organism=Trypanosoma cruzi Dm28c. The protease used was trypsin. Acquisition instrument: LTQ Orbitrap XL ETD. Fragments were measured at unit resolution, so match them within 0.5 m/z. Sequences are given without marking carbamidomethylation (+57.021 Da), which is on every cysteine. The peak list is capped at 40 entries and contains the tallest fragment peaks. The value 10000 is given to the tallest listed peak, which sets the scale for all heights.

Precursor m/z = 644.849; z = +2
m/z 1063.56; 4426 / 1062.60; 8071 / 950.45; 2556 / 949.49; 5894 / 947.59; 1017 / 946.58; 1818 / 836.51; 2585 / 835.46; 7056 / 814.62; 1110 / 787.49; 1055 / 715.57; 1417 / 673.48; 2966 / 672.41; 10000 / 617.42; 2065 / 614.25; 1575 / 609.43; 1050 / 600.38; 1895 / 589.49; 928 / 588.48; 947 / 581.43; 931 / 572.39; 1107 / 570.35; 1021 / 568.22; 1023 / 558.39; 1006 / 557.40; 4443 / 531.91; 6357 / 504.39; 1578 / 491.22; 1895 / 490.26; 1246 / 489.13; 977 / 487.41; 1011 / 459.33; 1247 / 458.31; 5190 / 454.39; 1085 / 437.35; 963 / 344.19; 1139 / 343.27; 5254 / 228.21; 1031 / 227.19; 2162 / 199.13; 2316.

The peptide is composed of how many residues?
It has 11 residues.

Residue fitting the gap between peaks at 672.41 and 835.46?
Between the peaks lies a gap of 163.05, matching tyrosine (Y), for which the residue mass is 163.06.

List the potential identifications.
LILNYDVDPAR (secure, 99%)

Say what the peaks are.
343.27 y3+, 458.31 y4+, 557.40 y5+, 672.41 y6+, 835.46 y7+, 949.49 y8+, 1062.60 y9+, 531.91 y9++, 588.48 y10++, 227.19 b2+, 454.39 b4+, 617.42 b5+, 946.58 b8+, 437.35 b4-NH3+, 600.38 b5-NH3+, 199.13 a2+, 459.33 y4+ isotope, 558.39 y5+ isotope, 673.48 y6+ isotope, 836.51 y7+ isotope, 947.59 b8+ isotope, 950.45 y8+ isotope, 1063.56 y9+ isotope